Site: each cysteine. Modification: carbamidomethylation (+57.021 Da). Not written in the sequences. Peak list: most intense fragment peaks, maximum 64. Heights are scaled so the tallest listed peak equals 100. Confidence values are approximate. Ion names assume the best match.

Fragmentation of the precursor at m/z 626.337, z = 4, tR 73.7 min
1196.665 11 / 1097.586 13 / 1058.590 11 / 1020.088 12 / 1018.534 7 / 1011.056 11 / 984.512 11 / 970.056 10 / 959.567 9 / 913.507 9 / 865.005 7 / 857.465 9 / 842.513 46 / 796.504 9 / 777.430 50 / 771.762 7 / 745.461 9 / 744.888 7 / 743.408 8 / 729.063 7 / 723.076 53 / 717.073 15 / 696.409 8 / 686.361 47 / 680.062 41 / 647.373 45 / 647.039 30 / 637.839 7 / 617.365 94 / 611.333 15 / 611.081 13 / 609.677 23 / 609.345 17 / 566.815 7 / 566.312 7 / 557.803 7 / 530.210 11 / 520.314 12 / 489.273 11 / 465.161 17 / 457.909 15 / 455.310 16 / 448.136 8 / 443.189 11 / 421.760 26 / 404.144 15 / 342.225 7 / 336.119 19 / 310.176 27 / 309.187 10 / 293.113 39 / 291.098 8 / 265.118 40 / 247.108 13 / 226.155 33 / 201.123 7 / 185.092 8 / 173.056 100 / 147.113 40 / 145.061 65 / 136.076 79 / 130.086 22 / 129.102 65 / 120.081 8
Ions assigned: y1 (147.113); y2 (310.176); y4 (520.314); y5 (617.365); y5++ (309.187); y6 (745.461); y7 (842.513); y7++ (421.760); y9 (1058.590); y11++ (637.839); y12++ (686.361); y12+++ (457.909); y16++ (913.507); y16+++ (609.345); y17++ (970.056); y17+++ (647.039); y18+++ (680.062); y19+++ (723.076); y20+++ (777.430); b1 (173.056); b2 (336.119); b3 (465.161); b8 (1018.534); b9++ (566.312); y1-H2O (129.102); y1-NH3 (130.086); b9-NH3++ (557.803); a1 (145.061); internal PS (185.092); internal PK (226.155); internal YE-CO (265.118); internal YE (293.113); internal GRK (342.225); internal IGRK (455.310); internal PSESE (530.210); internal PKPPLY (696.409); imm. Y (136.076); b9++ iso1 (566.815); y16+++ iso1 (609.677); y17+++ iso1 (647.373)
Proposed peptide: (carb)-EYEVIGRKLPSESEPKPPLYK, high
Mods: carbamylation on the N-terminus | Molecular formula: C114H180N28O35 | Monoisotopic mass: 2501.3166 Da | Share of listed intensity explained: 83% | Backbone bonds with an ion: 15 of 20 | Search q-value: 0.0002 | Species: Trichoplusia ni | Precursor neutral mass: 2501.319 Da

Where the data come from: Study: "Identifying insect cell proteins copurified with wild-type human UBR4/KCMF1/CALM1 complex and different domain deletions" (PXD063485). This sample is of Trichoplusia ni origin. The sample: strain: High Five cells; material: purified recombinant human UBR4/KCMF1/CALM1 complex with copurified insect proteins; extract: HisTrap affinity and size-exclusion purification. Digested with trypsin. Instrument: Orbitrap Exploris 480; fragmentation: HCD.